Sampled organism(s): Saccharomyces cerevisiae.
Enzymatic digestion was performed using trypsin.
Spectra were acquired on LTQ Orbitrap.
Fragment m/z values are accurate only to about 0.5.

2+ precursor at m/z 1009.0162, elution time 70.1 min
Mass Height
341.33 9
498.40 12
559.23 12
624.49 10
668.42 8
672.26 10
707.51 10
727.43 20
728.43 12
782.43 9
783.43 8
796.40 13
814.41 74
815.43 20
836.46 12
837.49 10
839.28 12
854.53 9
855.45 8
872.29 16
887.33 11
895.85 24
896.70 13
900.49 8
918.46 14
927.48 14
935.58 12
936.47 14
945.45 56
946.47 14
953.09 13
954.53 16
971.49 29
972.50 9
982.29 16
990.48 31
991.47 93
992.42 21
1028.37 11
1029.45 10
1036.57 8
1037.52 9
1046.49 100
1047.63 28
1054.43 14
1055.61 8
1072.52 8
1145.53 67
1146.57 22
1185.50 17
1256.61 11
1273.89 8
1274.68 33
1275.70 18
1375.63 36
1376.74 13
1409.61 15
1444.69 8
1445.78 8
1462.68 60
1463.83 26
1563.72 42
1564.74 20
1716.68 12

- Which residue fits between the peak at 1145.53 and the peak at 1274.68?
  The peaks are 129.15 apart, matching glutamate (E) with residue mass 129.04.

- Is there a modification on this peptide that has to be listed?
  No modification to report.

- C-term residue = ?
  Lysine, written K.

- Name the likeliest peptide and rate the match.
  1) IINLTSTEVTMSNDTIHK 99%

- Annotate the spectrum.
  341.33  b(3)
498.40  y(4)
624.49  b(6)-H2O
727.43  y(6)
782.43  y(14)²⁺
796.40  y(7)-H2O
814.41  y(7)
815.43  y(7) isotope
854.53  b(8)-H2O
895.85  y(16)²⁺
927.48  y(8)-H2O
945.45  y(8)
946.47  y(8) isotope
954.53  b(9)-NH3
971.49  b(9)
972.50  b(9) isotope
1046.49  y(9)
1047.63  y(9) isotope
1072.52  b(10)
1145.53  y(10)
1146.57  y(10) isotope
1256.61  y(11)-H2O
1274.68  y(11)
1275.70  y(11) isotope
1375.63  y(12)
1376.74  y(12) isotope
1444.69  y(13)-H2O
1445.78  y(13)-H2O isotope
1462.68  y(13)
1463.83  y(13) isotope
1563.72  y(14)
1564.74  y(14) isotope

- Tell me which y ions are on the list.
  y4, y6, y7, y8, y9, y10, y11, y12, y13, y14 and y16.